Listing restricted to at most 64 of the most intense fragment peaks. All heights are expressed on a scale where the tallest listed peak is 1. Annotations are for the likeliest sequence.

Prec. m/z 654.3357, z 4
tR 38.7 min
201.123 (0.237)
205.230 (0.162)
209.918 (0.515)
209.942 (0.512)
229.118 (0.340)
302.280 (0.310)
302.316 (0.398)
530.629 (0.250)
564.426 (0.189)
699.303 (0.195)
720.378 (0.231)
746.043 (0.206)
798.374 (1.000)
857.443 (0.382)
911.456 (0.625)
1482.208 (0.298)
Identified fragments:
mz,ion
720.378,y7
857.443,y8
798.374,b7
911.456,b8
Proposed sequence: VLHDEFGIVEGLM(ox)TTVHATTATQK
Probability correct: 60%
Alternatives: none

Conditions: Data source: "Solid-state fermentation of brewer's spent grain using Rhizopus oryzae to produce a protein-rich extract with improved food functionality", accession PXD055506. Species in the dataset: Hordeum vulgare and Rhizopus arrhizus. Recorded for this sample: treatment: solid-state fermentation with Rhizopus oryzae; material: brewer's spent grain. Digestion: trypsin. Precursors were fragmented using HCD; instrument: Q Exactive HF.